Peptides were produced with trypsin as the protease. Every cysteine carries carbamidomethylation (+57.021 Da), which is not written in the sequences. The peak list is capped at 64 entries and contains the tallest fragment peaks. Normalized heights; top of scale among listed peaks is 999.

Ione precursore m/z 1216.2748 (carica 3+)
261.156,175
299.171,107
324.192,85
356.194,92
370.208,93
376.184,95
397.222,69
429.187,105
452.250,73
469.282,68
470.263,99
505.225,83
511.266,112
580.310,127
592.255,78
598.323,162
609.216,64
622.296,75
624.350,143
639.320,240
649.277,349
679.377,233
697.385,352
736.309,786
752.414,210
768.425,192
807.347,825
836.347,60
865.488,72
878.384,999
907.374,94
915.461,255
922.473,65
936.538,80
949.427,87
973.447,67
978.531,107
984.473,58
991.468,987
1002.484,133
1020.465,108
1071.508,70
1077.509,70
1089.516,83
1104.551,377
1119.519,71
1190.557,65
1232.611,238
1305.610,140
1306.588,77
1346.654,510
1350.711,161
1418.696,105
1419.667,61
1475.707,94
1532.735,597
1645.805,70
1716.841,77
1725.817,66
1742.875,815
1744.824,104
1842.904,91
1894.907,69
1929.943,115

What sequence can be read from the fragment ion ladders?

Precursor neutral mass is 3645.803 Da (m/z 1216.2748, charge state 3+).

y ions, from the C-terminus, starting at water plus a proton (19.018):
y2 261.156: +242.138 = possibly E + L/I, or K + N (order not shown)
y3 376.184: +115.028 = D
y4 505.225: +129.041 = E
y5 592.255: +87.030 = S
y6 649.277: +57.022 = G
y7 736.309: +87.032 = S
y8 807.347: +71.038 = A
y9 878.384: +71.037 = A
y10 991.468: +113.084 = L/I
y11 1104.551: +113.083 = L/I
y12 1232.611: +128.060 = Q
y13 1346.654: +114.043 = N
y14 1532.735: +186.081 = W
y15 1645.805: +113.070 = L/I
y16 1742.875: +97.070 = P
Step from the final y ion to the whole peptide (MH+): 1903.93 = residues not identified by this step

b ladder (N-terminus first), start = proton (1.007):
b 470.263: +469.256 = residues not identified by this step
b 598.323: +128.060 = Q
b 697.385: +99.062 = V
b 768.425: +71.040 = A
b 915.461: +147.036 = M(+15.99)
b 1002.484: +87.023 = S
b 1089.516: +87.032 = S
b 1190.557: +101.041 = T
b 1475.707: +285.150 = possibly E + R, or V + W (order not shown)
b 1716.841: +241.134 = possibly L/I + Q (order not shown)

From b 1716.841, y 1742.875 and the neutral mass: 188.10 = residues not identified by this step

That gives {469.256}QVAM(ox)SST{285.150}{241.134}{188.10}PLWNQLLAASGSED{242.138}; these steps do not settle the rest. Each L may be isoleucine.

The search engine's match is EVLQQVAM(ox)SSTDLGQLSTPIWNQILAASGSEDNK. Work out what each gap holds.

EVLQ accounts for the 469.256 gap (calc. 469.254).
DLG accounts for the 285.150 gap (calc. 285.132).
QL accounts for the 241.134 gap (calc. 241.143).
ST accounts for the 188.10 gap (calc. 188.080).
NK accounts for the 242.138 gap (calc. 242.138).
Peptide mass: 3645.783 Da (calculated).

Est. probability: 99%
Marked peaks:
- 261.156: y2
- 376.184: y3
- 505.225: y4
- 592.255: y5
- 649.277: y6
- 736.309: y7
- 807.347: y8
- 878.384: y9
- 991.468: y10
- 1104.551: y11
- 1232.611: y12
- 1346.654: y13
- 1532.735: y14
- 1645.805: y15
- 1742.875: y16
- 922.473: y17^2+
- 470.263: b4
- 598.323: b5
- 697.385: b6
- 768.425: b7
- 915.461: b8
- 1002.484: b9
- 1089.516: b10
- 1190.557: b11
- 1305.610: b12
- 1418.696: b13
- 1475.707: b14
- 1716.841: b16
- 973.447: y10-18
- 1725.817: y16-17
- 324.192: b3-18
- 452.250: b4-18
- 580.310: b5-18
- 679.377: b6-18
- 984.473: b9-18
- 1071.508: b10-18
- 299.171: internal QVA
- 356.194: internal QQV
- 370.208: internal LQQ
- 397.222: internal PIW
- 429.187: internal WNQ
- 511.266: internal PIWN
- 639.320: internal PIWNQ